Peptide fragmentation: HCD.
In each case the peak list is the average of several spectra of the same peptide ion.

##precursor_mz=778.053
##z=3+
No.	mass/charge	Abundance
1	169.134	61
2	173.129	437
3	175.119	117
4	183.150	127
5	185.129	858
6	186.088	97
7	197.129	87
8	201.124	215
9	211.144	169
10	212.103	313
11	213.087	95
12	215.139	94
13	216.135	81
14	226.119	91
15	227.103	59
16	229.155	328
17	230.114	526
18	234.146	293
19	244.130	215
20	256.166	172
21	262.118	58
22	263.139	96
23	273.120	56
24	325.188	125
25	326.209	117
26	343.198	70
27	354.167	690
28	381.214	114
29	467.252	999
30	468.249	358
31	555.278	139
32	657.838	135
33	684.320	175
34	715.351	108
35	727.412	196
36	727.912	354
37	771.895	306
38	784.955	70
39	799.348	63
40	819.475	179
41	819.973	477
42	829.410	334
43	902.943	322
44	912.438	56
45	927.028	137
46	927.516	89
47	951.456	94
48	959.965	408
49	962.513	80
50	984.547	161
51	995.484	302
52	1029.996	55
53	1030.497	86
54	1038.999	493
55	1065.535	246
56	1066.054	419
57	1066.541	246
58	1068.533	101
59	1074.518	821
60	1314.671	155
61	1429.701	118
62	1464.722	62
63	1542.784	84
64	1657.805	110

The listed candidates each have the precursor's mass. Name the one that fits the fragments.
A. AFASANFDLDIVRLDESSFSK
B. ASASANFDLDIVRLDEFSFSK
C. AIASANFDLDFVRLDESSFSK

Best fit: C

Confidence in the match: 0.99
Assignments: {"185.129": "b2+", "1074.518": "y19++", "230.114": "internal ASA", "1038.999": "y18++", "959.965": "y16++", "468.249": "y4+", "829.410": "y14++", "902.943": "y15++", "212.103": "internal ASA-H2O", "771.895": "y13++", "995.484": "y17++", "234.146": "y2+", "684.320": "y6+", "256.166": "b3+", "1314.671": "y11+", "555.278": "y5+", "657.838": "y11++", "325.188": "b4-H2O+", "1429.701": "y12+", "381.214": "y3+", "1657.805": "y14+", "715.351": "y12++", "1068.533": "y9+", "186.088": "internal AN", "951.456": "y16-NH3++", "1030.497": "y18-H2O++ M+1", "1542.784": "y13+", "216.135": "y2-H2O+", "343.198": "b4+", "799.348": "y7+", "262.118": "internal NF", "912.438": "y8+", "273.120": "internal SAN", "1029.996": "y18-H2O++"}